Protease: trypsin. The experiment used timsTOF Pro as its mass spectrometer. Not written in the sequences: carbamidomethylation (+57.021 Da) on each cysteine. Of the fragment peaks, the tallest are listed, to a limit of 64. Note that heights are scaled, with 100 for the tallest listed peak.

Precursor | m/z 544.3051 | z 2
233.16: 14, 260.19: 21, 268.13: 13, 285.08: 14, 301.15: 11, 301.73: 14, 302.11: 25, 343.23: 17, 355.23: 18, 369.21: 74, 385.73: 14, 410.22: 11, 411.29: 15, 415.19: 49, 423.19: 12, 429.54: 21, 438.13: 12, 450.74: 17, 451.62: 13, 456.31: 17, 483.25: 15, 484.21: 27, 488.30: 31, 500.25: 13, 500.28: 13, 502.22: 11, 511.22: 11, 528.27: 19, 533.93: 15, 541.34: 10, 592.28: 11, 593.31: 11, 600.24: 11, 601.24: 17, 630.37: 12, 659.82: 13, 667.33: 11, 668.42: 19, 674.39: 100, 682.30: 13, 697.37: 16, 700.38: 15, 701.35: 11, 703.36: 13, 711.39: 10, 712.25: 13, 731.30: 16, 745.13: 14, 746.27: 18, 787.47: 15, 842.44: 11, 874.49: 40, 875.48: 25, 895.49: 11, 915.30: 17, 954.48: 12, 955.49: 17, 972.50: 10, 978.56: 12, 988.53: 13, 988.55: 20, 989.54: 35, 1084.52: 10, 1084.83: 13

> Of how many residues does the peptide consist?
It contains 9 residues.

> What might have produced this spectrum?
VNSIWDLLK
Estimated probability: 0.99

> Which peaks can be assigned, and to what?
y2 260.19; b3 301.15; y6-NH3^2 385.73; int(IWD) 415.19; y4 488.30; y5 674.39; y6 787.47; y7 874.49; y8 988.55